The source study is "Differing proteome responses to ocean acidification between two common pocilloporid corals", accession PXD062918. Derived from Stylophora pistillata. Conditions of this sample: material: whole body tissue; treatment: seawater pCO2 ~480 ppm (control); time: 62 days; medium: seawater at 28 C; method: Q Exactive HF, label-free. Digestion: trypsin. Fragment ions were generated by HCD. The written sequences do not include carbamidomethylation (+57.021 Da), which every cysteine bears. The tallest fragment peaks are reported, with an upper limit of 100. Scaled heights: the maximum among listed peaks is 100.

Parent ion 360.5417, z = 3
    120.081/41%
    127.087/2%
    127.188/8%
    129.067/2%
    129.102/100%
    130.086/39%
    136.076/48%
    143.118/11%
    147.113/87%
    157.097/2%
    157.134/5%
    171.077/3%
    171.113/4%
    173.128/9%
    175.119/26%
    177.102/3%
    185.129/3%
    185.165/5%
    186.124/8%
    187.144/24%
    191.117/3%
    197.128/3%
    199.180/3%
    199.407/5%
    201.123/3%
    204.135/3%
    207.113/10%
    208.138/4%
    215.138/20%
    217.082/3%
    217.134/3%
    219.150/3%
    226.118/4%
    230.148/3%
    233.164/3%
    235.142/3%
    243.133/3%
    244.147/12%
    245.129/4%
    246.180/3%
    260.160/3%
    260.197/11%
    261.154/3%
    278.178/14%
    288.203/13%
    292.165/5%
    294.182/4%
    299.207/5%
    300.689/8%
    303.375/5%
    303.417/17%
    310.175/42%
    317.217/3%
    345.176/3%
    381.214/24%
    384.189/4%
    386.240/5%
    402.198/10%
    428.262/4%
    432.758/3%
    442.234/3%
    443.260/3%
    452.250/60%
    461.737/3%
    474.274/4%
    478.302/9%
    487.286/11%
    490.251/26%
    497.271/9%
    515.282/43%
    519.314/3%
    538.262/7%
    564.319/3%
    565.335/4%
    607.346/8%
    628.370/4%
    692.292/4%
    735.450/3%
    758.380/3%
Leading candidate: TDKGLIAAYK
Assignment confidence: very strong
Mods: none
Molecular formula: C49H82N12O15
Calculated monoisotopic mass: 1078.6023 Da
Mass error: +0.9 ppm
Explained intensity: 57%
Backbone bonds with an ion: 8 of 9
Stretches of unproven order: T1-D2
Annotated peaks: 129.102 y1-H2O, 130.086 y1-NH3, 136.076 immonium Y, 143.118 GL-CO internal, 147.113 y1, 157.134 IA-CO internal, 171.113 GL internal, 185.129 IA internal, 186.124 KG internal, 217.082 b2, 292.165 y2-H2O, 299.207 KGL internal, 310.175 y2, 345.176 b3, 381.214 y3, 384.189 b4-H2O, 402.198 b4, 452.250 y4, 487.286 a5, 497.271 b5-H2O, 515.282 b5, 565.335 y5, 628.370 b6